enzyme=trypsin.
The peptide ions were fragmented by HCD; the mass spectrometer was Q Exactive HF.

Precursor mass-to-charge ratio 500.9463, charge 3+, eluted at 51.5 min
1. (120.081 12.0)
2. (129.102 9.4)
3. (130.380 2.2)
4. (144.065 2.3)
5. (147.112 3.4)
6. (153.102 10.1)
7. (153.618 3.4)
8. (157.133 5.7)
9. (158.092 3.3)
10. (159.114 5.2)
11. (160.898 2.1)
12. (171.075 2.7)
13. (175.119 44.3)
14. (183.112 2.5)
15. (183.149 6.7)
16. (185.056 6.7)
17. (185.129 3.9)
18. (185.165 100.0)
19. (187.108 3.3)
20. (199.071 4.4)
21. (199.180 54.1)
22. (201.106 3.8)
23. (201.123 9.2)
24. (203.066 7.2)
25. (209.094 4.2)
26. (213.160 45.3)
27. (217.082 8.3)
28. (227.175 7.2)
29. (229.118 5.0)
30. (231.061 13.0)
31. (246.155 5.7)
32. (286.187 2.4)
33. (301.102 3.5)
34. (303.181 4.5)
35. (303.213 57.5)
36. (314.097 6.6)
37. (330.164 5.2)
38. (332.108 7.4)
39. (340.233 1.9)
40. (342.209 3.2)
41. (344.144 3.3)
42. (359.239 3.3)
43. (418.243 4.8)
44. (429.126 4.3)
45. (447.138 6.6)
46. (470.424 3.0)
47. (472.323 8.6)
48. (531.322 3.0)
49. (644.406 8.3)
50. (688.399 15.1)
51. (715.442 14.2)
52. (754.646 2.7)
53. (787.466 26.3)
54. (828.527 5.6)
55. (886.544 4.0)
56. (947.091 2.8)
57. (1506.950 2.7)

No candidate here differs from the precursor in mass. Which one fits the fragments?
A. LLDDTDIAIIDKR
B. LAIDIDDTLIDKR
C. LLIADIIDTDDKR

A = LLDDTDIAIIDKR.

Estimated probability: 0.99
Matched peaks:
175.12	y1
303.21	y2
418.24	y3
531.32	y4
644.41	y5
715.44	y6
828.53	y7
227.18	b2
158.09	y1-NH3
286.19	y2-NH3
199.18	a2
314.10	int. DDT-H2O
330.16	int. TDI
332.11	int. DDT
344.14	int. LDD
447.14	int. DDTD